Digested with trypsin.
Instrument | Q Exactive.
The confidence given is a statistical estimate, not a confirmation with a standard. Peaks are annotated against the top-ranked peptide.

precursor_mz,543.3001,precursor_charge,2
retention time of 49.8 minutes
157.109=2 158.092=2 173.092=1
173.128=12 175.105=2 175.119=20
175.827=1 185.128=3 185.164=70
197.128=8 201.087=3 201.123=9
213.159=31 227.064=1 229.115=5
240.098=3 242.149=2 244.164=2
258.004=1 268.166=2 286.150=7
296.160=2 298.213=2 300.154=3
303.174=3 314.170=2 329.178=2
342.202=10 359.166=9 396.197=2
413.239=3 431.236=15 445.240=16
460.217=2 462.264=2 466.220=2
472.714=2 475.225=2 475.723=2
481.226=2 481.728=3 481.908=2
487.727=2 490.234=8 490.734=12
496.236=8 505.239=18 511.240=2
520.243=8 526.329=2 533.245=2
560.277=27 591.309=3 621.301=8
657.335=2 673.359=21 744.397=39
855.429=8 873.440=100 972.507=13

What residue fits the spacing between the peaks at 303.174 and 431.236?
The step is 128.062; glutamine (Q) has residue mass 128.059 and matches it.

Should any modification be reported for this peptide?
No, none to report.

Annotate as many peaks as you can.
873.440 y7
185.164 a2
744.397 y6
213.159 b2
560.277 y4
673.359 y5
175.119 y1
431.236 y3
972.507 y8
342.202 b3
855.429 y7-H2O
286.150 y2-NH3
300.154 int VEA
413.239 b4
201.087 int EA
185.128 int AI
303.174 y2
314.170 int EAI
296.160 int EAI-H2O
157.109 y1-H2O
158.092 y1-NH3
173.092 int EA-CO

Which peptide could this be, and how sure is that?
IVEAIEQQR
Posterior probability: 99%

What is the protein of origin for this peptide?
2,3-bisphosphoglycerate-independent phosphoglycerate mutase (gpmI, Q9HU53), residues 384 to 392.